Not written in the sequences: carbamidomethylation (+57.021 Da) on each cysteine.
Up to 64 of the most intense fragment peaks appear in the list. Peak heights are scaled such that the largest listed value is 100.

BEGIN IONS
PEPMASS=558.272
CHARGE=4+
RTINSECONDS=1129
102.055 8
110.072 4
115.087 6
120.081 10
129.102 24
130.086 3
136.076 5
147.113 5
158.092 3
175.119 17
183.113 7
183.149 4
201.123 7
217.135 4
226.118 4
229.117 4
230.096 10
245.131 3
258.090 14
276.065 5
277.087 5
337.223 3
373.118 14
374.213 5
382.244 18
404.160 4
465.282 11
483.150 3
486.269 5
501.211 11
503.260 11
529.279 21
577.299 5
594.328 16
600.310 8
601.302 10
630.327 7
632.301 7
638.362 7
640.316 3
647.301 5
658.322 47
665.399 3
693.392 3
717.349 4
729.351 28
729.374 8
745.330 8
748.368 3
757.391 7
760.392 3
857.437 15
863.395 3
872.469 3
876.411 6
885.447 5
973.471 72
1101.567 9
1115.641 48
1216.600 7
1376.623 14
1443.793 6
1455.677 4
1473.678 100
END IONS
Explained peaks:
175.119: y1
374.213: y3
503.260: y4
632.301: y5
729.351: y6
973.471: y8
1101.567: y9
1216.600: y10
1376.623: y11
1473.678: y12
382.244: b4
529.279: b5
658.322: b6
757.391: b7
158.092: y1-NH3
1455.677: y12-H2O
183.113: b4-NH3 2+
465.282: b5-CH4SO
594.328: b6-CH4SO
640.316: b6-H2O
693.392: b7-CH4SO
630.327: a6
201.123: EV-CO internal
229.117: EV internal
230.096: PC-CO internal
258.090: PC internal
276.065: CD internal
277.087: M(ox)E internal
373.118: PCD internal
404.160: CDK internal
501.211: PCDK internal
745.330: PCDKPF internal
102.055: imm(E)
120.081: imm(F)
Putative IDs: {"KGPVM(ox)EVPCDKPFPEEQAR": "99%"}
Molecular formula: C96H152N26O31S2; Theoretical neutral mass: 2229.0558 Da; Matched intensity: 71%; Backbone bonds with an ion: 13 of 18; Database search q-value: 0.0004; Species: Mus musculus; Neutral mass: 2229.059 Da

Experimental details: The sample was sourced from Mus musculus. The enzyme used for digestion was trypsin. The data come from Q Exactive HF.